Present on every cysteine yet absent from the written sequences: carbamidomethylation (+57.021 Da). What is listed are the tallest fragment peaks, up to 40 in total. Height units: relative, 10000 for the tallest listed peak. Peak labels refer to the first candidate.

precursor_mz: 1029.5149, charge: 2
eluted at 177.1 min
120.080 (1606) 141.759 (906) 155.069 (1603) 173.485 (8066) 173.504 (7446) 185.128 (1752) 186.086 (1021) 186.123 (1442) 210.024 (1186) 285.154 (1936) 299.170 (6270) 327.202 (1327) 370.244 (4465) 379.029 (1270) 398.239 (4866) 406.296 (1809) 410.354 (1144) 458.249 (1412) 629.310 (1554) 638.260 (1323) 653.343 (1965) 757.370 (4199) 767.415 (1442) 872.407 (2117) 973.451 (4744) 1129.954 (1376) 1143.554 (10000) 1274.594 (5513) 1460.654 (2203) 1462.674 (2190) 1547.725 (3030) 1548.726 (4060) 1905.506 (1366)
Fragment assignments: 458.249 (y3), 629.310 (y5), 757.370 (y6), 872.407 (y7), 973.451 (y8), 1143.554 (y10), 1274.594 (y11), 1460.654 (y12), 1547.725 (y13), 185.128 (b2), 299.170 (b3), 398.239 (b4), 767.415 (b7-NH3), 370.244 (a4), 186.086 (internal-AN), 285.154 (internal-ANV), 327.202 (internal-NVL), 1548.726 (y13 isotope)
Candidate sequences:
1. LANVLSWMGLTDQNGPWR (near certain, 99%)
Modified residues: none | Formula: C92H140N26O26S | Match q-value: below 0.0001 | Neutral mass: 2057.015 Da | Order taken from the database: L1-A2, G9-L10, N14-G15, P16-R18

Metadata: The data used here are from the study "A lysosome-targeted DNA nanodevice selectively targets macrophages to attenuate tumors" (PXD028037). This sample is of Mus musculus origin. Digest: trypsin. Instrument used: Orbitrap Fusion Lumos. Fragmentation used: HCD.